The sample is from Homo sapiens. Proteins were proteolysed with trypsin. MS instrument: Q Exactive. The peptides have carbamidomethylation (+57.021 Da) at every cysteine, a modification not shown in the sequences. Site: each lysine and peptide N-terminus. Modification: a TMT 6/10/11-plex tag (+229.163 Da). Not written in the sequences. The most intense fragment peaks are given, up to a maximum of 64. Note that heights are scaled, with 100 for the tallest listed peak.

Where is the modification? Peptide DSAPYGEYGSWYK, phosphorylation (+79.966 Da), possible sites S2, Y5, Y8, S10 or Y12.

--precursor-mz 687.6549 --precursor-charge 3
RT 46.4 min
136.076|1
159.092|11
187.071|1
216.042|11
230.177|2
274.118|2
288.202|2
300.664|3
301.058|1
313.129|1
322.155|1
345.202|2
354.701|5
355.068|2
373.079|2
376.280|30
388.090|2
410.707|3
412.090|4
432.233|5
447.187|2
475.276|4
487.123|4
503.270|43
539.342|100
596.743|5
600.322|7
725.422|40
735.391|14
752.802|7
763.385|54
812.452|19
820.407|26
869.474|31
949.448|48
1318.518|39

Fits Y8, not S10: y4 at 812.452 and y5 at 869.474. For b5 at 763.385, b6 at 820.407 and b7 at 949.448, Y8 gives a match and placement on Y5 gives none. y2 at 539.342, y3 at 725.422 and y5 at 869.474: consistent with Y8, not with Y12. It sits on Y8: DSAPYGEY[Phospho]GSWYK.

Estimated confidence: almost certain
Peaks accounted for:
  376.28 y1 +K
  539.34 y2 +Y
  725.42 y3 +W
  812.45 y4 +S
  869.47 y5 +G
  345.20 b1 +D
  432.23 b2 +S
  503.27 b3 +A
  600.32 b4 +P
  763.39 b5 +Y
  820.41 b6 +G
  949.45 b7 +E
  354.70 y3-NH3++
  1318.52 b10-H2O
  475.28 a3
  735.39 a5
  187.07 int(GE)
  274.12 int(SW)
  301.06 int(Y[Phospho]G)
  355.07 int(EY[Phospho]-H2O)
  373.08 int(EY[Phospho])
  388.09 int(Y[Phospho]GS)
  447.19 int(PYGE)
  487.12 int(GEY[Phospho]G)
  136.08 immonium Y
  159.09 immonium W
  216.04 immonium Y(ph)